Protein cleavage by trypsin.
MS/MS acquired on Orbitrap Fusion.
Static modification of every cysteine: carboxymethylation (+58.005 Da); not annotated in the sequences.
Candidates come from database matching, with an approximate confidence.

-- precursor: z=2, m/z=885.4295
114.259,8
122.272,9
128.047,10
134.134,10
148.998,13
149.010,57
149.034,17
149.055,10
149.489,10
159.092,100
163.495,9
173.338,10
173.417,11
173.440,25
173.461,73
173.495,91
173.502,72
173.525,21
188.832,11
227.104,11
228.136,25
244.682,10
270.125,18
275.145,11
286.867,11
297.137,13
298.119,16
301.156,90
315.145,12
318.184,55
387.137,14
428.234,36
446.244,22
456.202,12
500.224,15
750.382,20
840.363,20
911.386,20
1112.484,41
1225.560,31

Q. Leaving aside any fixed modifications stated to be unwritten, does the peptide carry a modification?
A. Modifications to report: none.

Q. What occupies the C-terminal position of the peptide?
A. Leucine or isoleucine, written L/I.

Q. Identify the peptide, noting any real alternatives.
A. CPQLGGPEASGGLVQWI, 99%

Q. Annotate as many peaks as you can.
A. immonium W (159.09) | internal-LGG (228.14) | y2+ (318.18) | b3+ (387.14) | y3-H2O+ (428.23) | y3+ (446.24) | b4+ (500.22) | b8+ (840.36) | b12+ (1112.48) | b13+ (1225.56)

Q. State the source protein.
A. Pleckstrin homology domain-containing family N member 1 (PLEKHN1, Q494U1), residues 595 to 611.

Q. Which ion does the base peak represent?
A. The ion immonium W accounts for m/z 159.092: the immonium ion of tryptophan.

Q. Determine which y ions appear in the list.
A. y2 and y3.

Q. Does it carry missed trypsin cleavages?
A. None.